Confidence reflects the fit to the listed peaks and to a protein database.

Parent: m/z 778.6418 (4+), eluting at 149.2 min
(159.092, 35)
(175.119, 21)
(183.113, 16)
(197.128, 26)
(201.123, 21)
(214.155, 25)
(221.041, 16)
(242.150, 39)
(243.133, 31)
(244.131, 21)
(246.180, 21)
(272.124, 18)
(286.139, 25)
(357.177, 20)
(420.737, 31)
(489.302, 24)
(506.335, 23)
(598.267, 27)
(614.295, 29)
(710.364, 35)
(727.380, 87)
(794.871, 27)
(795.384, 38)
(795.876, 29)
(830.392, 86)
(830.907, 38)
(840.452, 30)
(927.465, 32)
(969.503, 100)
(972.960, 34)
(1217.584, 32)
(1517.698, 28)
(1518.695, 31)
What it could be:
1. QIADWIIEVVDGLAANGEDANEAVEDKVK - good
Modified residues: none
Calculated mass: 3110.5408 Da
Matched intensity: 71%
Cleavages seen: 12 of 28
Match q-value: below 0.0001
Organism: Ruegeria pomeroyi
Precursor neutral mass: 3110.538 Da
Order taken from the database: Q1-I2, A3-W5, D11-L13, N16-E18, D19-E25, D26-K27, V28-K29
Annotated peaks:
b8 969.50
b6 727.38
y16 2+ 830.39
b2 242.15
b6-NH3 710.36
imm W 159.09
y19 2+ 972.96
y11 1217.58
int IE 243.13
y14 iso1 1518.70
b7 840.45
b5 614.30
y14 1517.70
y15 2+ 794.87
a2 214.16
int DGL 286.14
y4 489.30
int DK 244.13
y2 246.18
int DGLA 357.18
int VDG 272.12

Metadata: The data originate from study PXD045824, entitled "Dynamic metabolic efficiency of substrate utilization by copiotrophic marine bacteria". Organisms in this study: Alteromonas macleodii and Ruegeria pomeroyi DSS-3. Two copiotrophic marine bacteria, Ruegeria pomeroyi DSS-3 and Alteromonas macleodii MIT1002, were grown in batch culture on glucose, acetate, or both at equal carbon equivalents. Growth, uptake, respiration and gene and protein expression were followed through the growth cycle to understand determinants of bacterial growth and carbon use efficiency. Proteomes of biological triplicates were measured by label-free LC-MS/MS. Experimental condition: strain: DSS-3; material: cells; medium: acetate. Digestion protease: trypsin. Measurements were performed with Orbitrap Fusion as the instrument.